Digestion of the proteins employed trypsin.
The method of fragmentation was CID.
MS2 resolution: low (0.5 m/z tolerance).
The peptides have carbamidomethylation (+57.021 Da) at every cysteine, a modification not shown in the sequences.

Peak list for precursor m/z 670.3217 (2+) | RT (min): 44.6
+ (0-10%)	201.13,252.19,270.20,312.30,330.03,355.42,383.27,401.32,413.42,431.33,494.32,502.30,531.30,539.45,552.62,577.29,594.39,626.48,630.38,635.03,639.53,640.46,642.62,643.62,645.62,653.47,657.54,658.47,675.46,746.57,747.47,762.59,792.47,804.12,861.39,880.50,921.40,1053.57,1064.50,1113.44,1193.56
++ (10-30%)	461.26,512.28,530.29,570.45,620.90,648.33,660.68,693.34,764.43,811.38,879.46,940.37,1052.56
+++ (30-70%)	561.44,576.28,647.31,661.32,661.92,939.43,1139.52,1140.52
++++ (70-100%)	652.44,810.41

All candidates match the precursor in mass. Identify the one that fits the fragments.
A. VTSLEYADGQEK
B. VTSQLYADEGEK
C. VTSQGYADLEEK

Option A, VTSLEYADGQEK. b and y ions matched in the spectrum: 17 for A, 10 for B and 7 for C.

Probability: 0.99
Peak identities:
y7 810.41
y8 939.43
y6 647.31
y10 1139.52
y5 576.28
y10-H2O(2+) 561.44
precursor-H2O(2+) 661.32
y10 M+1 1140.52
y7 M+1 811.38
y8 M+1 940.37
b5 530.29
y4 461.26
y6 M+1 648.33
y10(2+) 570.45
b8 879.46
y11(2+) 620.90
y9 1052.56
b7 764.43
b5-H2O 512.28
b6 693.34
y5 M+1 577.29
b4-H2O 383.27
b3-H2O 270.20
y9 M+1 1053.57
b11 1193.56
b10 1064.50
b6-H2O 675.46
b4 401.32
b5 M+1 531.30
b8 M+1 880.50
b2 201.13
a5 502.30
y7-H2O 792.47
y6-NH3 630.38
y8-H2O 921.40
b8-H2O 861.39